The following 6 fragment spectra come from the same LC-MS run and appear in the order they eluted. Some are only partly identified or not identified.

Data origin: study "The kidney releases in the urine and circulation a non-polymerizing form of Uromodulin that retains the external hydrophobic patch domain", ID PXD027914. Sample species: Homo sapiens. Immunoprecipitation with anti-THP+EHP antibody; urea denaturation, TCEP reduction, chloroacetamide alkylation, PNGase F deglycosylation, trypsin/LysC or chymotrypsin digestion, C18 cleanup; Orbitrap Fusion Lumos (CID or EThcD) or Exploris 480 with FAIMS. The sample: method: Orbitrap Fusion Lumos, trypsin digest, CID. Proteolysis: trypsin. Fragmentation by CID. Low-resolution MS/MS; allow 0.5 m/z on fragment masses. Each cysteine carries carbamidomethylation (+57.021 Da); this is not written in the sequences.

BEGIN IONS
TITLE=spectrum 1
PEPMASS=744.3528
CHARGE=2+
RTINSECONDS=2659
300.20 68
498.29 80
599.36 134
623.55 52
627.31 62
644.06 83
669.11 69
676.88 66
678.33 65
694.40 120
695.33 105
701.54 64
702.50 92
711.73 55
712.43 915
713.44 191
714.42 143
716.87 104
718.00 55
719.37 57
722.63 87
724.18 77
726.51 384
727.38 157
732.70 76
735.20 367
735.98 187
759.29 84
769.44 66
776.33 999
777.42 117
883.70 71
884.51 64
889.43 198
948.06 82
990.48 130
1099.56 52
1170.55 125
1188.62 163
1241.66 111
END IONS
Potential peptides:
1. VEAPTTLGDNTAANN	confident
Monoisotopic mass: 1486.6900 Da
Matched intensity: 64%
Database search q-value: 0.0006
Observed mass: 1486.691 Da
What each peak is:
719.37  y7
776.33  y8 +G
889.43  y9 +L
990.48  y10 +T
1188.62  y12 +PT
498.29  b5
599.36  b6 +T
712.43  b7 +L
769.44  b8 +G
884.51  b9 +D
1099.56  b11 +NT
1170.55  b12 +A
1241.66  b13 +A
759.29  y8-NH3
694.40  b7-H2O
735.20  parent-H2O²⁺
713.44  b7 13C
777.42  y8 13C

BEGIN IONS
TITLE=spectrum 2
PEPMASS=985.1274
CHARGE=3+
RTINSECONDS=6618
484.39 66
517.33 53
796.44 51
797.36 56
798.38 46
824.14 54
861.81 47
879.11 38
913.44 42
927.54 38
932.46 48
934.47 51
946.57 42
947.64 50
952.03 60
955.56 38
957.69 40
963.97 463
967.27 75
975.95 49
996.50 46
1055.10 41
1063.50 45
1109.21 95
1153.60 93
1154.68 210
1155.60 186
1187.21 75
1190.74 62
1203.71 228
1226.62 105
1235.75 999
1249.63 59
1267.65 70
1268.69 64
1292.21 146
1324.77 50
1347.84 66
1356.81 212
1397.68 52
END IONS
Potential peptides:
1. LKELPGVCN(+0.98)ETM(+15.99)MALWEECKPCLK	tentative
2. LKELPGVCN(+0.98)ETMM(+15.99)ALWEECKPCLK	tentative
3. LKELP(+15.99)GVCN(+0.98)ETMMALWEECKPCLK	doubtful
Observed mass: 2952.360 Da
What each peak is (top candidate):
517.33  y4
934.47  y7 +ECK
1063.50  y8 +E
1249.63  y9 +W
1109.21  y17²⁺
1187.21  y19²⁺ +GV
1235.75  y20²⁺ +P
1292.21  y21²⁺ +L
1356.81  y22²⁺ +E
947.64  y23³⁺ +K
484.39  b4
796.44  b14²⁺
1267.65  b21²⁺
1226.62  y20-H2O²⁺

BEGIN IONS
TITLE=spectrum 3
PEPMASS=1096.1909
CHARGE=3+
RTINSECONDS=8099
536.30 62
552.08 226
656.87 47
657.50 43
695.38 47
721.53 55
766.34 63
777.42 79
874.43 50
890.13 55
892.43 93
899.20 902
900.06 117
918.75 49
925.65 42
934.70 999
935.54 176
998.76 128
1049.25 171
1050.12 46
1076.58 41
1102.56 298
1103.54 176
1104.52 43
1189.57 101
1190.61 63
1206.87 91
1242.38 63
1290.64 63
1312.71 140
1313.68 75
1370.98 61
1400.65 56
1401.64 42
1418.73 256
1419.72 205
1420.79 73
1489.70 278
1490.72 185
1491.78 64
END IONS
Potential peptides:
1. VFEAVEQASN(+0.98)LTQAPEEEPIPLDQLGGSCR via the M+1 peak	fairly confident
Monoisotopic mass: 3284.5507 Da
Matched intensity: 85%
Observed mass: 3285.551 Da (M+1 peak)
What each peak is:
536.30  y5
777.42  y7 +QL
892.43  y8 +D
1102.56  y10 +PL
552.08  y10²⁺
1312.71  y12 +PI
656.87  y12²⁺
721.53  y13²⁺ +E
899.20  y16²⁺ +PEE
934.70  y17²⁺ +A
998.76  y18²⁺ +Q
1049.25  y19²⁺ +T
1206.87  y22²⁺ +SN(+0.98)L
1242.38  y23²⁺ +A
1076.58  b10
1189.57  b11 +L
1290.64  b12 +T
1418.73  b13 +Q
1489.70  b14 +A
890.13  y16-H2O²⁺
925.65  y17-H2O²⁺
1400.65  b13-H2O
1103.54  y10 13C
1190.61  b11 13C
1313.68  y12 13C
1419.72  b13 13C
1490.72  b14 13C

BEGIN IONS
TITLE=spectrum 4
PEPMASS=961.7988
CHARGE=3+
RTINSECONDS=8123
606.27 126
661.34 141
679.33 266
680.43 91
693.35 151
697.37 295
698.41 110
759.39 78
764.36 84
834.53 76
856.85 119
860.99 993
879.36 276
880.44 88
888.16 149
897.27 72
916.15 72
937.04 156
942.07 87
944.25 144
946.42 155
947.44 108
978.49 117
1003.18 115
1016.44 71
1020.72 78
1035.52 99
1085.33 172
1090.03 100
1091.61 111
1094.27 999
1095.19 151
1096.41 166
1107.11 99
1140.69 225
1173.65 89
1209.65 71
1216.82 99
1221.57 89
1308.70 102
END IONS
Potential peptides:
1. AYFTTIPEDAPTGTDVLLVN(+0.98)ASDADASK	fairly confident
Monoisotopic mass: 2882.3709 Da
Matched intensity: 47%
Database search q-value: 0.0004
Observed mass: 2882.375 Da
What each peak is:
606.27  y6
693.35  y7 +S
764.36  y8 +A
879.36  y9 +N(+0.98)
978.49  y10 +V
1091.61  y11 +L
1094.27  y22²⁺
697.37  b6
897.27  b17²⁺
1003.18  b19²⁺ +LV
1096.41  b21²⁺ +N(+0.98)A
679.33  b6-H2O
888.16  y18²⁺ or b17-H2O²⁺
680.43  b6-H2O 13C
698.41  b6 13C
880.44  y9 13C

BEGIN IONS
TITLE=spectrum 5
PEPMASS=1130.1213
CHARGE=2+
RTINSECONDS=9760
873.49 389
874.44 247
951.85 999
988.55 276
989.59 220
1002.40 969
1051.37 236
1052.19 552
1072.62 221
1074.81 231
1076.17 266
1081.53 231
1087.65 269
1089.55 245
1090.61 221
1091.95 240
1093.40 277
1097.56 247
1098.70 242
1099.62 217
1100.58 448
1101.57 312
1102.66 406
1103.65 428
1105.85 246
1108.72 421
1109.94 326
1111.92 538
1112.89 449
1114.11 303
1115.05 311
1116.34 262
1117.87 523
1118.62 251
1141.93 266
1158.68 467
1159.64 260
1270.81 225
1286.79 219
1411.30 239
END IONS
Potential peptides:
1. STTELTIILQGLDGPVFTQPK via the M+1 peak	tentative
Observed mass: 2258.228 Da (M+1 peak)
What each peak is:
873.49  y8
988.55  y9 +D
1101.57  y10 +L
1158.68  y11 +G
1286.79  y12 +Q
1100.58  b10
1270.81  b12 +GL
1072.62  a10
874.44  y8 13C
989.59  y9 13C
1159.64  y11 13C

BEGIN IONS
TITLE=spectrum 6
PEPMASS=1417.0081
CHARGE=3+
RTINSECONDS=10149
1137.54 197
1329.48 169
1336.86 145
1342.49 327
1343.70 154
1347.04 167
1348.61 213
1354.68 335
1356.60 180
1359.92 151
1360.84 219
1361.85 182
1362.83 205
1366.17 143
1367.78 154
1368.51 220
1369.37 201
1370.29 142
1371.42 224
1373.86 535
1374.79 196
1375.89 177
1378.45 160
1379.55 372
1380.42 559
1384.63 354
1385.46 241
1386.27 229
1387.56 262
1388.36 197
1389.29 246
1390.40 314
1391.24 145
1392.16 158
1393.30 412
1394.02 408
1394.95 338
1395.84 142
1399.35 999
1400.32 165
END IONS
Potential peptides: no confident match
Observed mass: 4248.002 Da